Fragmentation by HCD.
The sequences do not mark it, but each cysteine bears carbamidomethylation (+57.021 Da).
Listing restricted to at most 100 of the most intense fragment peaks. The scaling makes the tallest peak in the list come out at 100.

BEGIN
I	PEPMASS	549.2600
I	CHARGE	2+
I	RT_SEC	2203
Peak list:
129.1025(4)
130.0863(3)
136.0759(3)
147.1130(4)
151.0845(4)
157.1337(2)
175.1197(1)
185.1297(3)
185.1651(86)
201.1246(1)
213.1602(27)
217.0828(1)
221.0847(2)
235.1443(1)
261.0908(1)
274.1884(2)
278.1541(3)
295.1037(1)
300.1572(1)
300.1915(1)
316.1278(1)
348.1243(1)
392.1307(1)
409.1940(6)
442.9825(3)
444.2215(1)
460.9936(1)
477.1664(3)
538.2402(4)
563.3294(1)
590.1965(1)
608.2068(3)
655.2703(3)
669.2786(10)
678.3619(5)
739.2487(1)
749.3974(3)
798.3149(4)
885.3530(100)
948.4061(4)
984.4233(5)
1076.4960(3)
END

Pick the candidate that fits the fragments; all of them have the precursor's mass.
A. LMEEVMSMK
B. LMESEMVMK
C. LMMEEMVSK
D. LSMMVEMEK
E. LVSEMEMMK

It's E: LVSEMEMMK. Matches (b and y ions) = 3 for A, 3 for B, 2 for C, 3 for D and 10 for E.

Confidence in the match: very likely, 90%
Peak assignments: {"129.1025": "y1-H2O", "130.0863": "y1-NH3", "147.1130": "y1", "185.1651": "a2", "213.1602": "b2", "217.0828": "int SE", "261.0908": "int EM", "278.1541": "y2", "300.1915": "b3", "348.1243": "int SEM", "392.1307": "int MEM", "409.1940": "y3", "477.1664": "int SEME", "538.2402": "y4", "669.2786": "y5", "798.3149": "y6", "885.3530": "y7", "984.4233": "y8"}